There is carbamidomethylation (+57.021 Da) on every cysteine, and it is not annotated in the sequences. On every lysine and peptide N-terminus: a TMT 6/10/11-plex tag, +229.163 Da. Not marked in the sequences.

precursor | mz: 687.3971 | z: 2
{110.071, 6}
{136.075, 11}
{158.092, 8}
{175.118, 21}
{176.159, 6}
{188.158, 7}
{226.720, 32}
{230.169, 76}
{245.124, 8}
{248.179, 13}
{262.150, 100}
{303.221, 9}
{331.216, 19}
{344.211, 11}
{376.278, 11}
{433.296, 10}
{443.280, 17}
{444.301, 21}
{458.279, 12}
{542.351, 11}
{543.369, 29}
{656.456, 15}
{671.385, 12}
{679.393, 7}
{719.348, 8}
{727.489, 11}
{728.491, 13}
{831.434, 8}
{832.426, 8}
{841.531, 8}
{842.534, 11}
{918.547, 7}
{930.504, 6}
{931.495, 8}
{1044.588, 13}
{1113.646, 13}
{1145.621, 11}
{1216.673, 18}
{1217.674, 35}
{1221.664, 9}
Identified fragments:
175.118 → y1
262.150 → y2
831.434 → y8
930.504 → y9
331.216 → b1
444.301 → b2
543.369 → b3
656.456 → b4
727.489 → b5
841.531 → b6
158.092 → y1-NH3
245.124 → y2-NH3
303.221 → a1
230.169 → tag ion
832.426 → y8 isotope
Top candidate: TLVIANVGDSR
How sure: 99%
Mods: only the fixed ones
Calculated monoisotopic mass: 1372.7877 Da
Mass error: -5.9 ppm
Backbone bonds with an ion: 8 of 10
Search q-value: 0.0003
Neutral mass: 1372.780 Da
Residues whose order the peaks leave open: V7-D9

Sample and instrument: This sample is of Arabidopsis thaliana origin. Conditions of this sample: material: whole seedlings. The digesting enzyme was trypsin. Which instrument and fragmentation? Q Exactive and HCD.